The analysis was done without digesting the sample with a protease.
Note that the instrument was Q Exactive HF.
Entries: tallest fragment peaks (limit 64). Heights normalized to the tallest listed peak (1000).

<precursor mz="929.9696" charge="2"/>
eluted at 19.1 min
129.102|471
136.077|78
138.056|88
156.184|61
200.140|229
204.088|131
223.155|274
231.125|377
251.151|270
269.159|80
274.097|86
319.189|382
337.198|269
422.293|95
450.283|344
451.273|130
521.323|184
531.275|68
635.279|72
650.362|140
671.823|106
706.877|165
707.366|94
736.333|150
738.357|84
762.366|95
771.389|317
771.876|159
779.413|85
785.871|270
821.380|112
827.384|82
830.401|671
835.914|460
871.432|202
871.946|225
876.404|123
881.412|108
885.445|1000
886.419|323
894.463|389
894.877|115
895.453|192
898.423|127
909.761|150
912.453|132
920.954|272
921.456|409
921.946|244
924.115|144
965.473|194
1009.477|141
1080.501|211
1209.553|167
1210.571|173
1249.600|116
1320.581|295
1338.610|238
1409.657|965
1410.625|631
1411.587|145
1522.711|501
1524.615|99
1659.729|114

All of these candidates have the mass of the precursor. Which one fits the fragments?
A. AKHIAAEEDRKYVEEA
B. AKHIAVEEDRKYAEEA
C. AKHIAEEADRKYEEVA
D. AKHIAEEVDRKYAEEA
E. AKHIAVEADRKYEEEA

Choose C, AKHIAEEADRKYEEVA. Matched b and y fragment ions: 14 for A, 10 for B, 19 for C, 13 for D and 10 for E.

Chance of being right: 0.99
Peak labels:
* 136.077 = imm. Y
* 200.140 = b2
* 223.155 = internal HI-CO
* 251.151 = internal HI
* 319.189 = b3-H2O
* 337.198 = b3
* 450.283 = b4
* 521.323 = b5
* 650.362 = b6
* 706.877 = b12++
* 738.357 = y6
* 762.366 = b7-NH3
* 771.389 = b13++
* 779.413 = b7
* 827.384 = b14-NH3++
* 830.401 = y14++
* 835.914 = b14++
* 885.445 = b15++
* 894.463 = y7
* 920.954 = prec-H2O++
* 921.456 = prec-NH3++
* 965.473 = b9
* 1009.477 = y8
* 1209.553 = y10
* 1320.581 = y11-H2O
* 1338.610 = y11
* 1409.657 = y12
* 1522.711 = y13